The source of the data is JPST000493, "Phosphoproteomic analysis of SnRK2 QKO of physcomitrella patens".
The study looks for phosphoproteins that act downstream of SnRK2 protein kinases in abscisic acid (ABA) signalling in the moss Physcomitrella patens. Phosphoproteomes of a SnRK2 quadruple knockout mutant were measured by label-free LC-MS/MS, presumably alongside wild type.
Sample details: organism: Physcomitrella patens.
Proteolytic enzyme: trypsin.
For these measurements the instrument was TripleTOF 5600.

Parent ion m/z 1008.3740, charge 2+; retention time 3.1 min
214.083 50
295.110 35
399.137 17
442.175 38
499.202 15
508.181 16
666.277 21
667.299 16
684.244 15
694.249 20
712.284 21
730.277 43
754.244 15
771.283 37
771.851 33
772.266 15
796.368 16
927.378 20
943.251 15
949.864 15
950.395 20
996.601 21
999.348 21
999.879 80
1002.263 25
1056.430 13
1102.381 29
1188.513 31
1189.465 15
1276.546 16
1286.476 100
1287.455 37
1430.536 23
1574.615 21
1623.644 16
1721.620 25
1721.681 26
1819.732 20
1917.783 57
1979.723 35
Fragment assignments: 399.137 = y3 +S[Phospho]GR | 684.244 = y6 +GNN | 771.283 = y7 +S | 508.181 = y9(2+) +ED | 1102.381 = y10 +S | 1286.476 = y12 +PS | 1430.536 = y14 +GS | 1721.620 = y17 +FGS | 295.110 = b2 +FM[Oxidation] | 442.175 = b3 +F | 499.202 = b4 +G | 730.277 = b7 +SGS | 754.244 = y7-NH3 | 1623.644 = y17-H3PO4 | 712.284 = b7-H2O | 999.879 = prec-NH3(2+)
Possible peptides:
#1 FM[Oxidation]FGSGSPSSEDSGNNS[Phospho]GR - 98%
PTMs: oxidation on M2 and phosphorylation on S17 | Formula: C77H115N24O36PS | Mass error: -1.5 ppm | Bond coverage: 10 of 18 | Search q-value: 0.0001 | Order not fixed by the main ion series: F1-M2, G6-S7, P8-S9, E11-D12, G14-N16, S17-R19